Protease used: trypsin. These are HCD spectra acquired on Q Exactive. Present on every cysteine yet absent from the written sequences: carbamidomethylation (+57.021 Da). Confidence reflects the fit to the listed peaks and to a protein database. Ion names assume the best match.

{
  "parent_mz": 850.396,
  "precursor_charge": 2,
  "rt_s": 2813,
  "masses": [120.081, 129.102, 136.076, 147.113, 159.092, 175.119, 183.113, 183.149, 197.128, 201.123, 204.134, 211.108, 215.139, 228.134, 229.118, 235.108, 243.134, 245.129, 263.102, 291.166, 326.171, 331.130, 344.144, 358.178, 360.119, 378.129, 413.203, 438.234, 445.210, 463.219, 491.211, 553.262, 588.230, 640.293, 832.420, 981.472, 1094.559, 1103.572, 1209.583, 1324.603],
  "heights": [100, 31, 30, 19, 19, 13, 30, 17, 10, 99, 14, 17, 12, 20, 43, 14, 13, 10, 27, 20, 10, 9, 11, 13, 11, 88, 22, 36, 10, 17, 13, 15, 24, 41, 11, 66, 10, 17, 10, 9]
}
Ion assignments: [(147.113, "y1 +K"), (204.134, "y2 +G"), (291.166, "y3 +S"), (438.234, "y4 +F"), (553.262, "y5 +D"), (640.293, "y6 +S"), (981.472, "y9 +MPI"), (1094.559, "y10 +I"), (1209.583, "y11 +D"), (1324.603, "y12 +D"), (229.118, "b2 +EV"), (491.211, "b4 +FD"), (129.102, "y1-H2O"), (832.420, "y8-H2O"), (211.108, "b2-H2O"), (358.178, "b3-H2O"), (588.230, "b5-H2O"), (201.123, "a2"), (463.219, "a4"), (235.108, "internal FS"), (263.102, "internal FD"), (344.144, "internal DDI"), (378.129, "internal FDD"), (413.203, "internal PISD"), (120.081, "immonium F")]
Candidate: EVFDDIMPISDFSGK, confident, 99%
Modified residues: none
Theoretical neutral mass: 1698.7811 Da
Bond coverage: 11 of 14
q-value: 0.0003